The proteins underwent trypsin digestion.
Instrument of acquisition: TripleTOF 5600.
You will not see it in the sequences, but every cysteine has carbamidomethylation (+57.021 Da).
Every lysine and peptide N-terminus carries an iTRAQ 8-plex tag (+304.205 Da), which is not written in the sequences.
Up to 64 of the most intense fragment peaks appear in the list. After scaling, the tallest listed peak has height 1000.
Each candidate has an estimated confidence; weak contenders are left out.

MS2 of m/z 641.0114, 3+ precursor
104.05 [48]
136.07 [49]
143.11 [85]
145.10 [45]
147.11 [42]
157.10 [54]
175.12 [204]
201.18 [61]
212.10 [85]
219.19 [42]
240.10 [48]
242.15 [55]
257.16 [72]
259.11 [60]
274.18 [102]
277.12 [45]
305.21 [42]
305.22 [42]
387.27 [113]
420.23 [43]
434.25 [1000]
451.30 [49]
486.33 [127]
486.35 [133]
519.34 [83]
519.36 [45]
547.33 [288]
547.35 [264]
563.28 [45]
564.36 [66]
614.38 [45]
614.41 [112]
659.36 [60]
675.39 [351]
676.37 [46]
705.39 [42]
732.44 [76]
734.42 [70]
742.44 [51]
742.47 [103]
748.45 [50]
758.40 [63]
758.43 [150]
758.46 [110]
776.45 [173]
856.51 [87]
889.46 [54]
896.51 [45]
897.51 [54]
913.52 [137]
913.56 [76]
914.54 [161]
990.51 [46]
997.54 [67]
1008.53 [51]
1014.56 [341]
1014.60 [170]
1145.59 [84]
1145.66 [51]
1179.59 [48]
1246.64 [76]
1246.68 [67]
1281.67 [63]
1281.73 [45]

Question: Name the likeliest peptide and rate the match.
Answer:
* EIQTMTGNQQVLVR (very strong)

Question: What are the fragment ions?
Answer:
| m/z | ion |
|---|---|
| 104.05 | imm M |
| 175.12 | y(1) |
| 242.15 | int IQ |
| 257.16 | y(2)-NH3 |
| 274.18 | y(2) |
| 305.21 | cleaved tag |
| 387.27 | y(3) |
| 434.25 | b(1) |
| 486.35 | y(4) |
| 519.34 | a(2) |
| 547.35 | b(2) |
| 614.41 | y(5) |
| 675.39 | b(3) |
| 742.47 | y(6) |
| 758.43 | b(4)-H2O |
| 776.45 | b(4) |
| 856.51 | y(7) |
| 889.46 | b(5)-H2O |
| 896.51 | y(8)-NH3 |
| 913.52 | y(8) |
| 990.51 | b(6)-H2O |
| 997.54 | y(9)-NH3 |
| 1008.53 | b(6) |
| 1014.56 | y(9) |
| 1145.59 | y(10) |
| 1179.59 | b(8) |
| 1246.64 | y(11) |

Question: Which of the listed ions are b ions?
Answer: b1, b2, b3, b4, b6 and b8.

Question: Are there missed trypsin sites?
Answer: None present.

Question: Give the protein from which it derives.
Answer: Retinol dehydrogenase 11 (RDH11, A0ABI7YTE7), residues 192 to 205.